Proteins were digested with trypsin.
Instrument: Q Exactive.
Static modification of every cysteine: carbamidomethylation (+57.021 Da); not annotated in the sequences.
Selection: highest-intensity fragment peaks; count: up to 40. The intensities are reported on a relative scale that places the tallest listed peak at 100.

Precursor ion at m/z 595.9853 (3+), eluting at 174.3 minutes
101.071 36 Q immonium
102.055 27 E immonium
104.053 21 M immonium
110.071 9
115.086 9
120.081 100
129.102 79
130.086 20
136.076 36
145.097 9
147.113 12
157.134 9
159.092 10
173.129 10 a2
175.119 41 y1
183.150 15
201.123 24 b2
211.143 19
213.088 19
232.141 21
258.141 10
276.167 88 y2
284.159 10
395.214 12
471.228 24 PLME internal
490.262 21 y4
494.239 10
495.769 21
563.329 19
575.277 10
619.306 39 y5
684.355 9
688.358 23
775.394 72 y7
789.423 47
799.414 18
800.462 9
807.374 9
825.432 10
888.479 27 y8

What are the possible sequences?
LSQPLMEVLGVEVDTR (99%)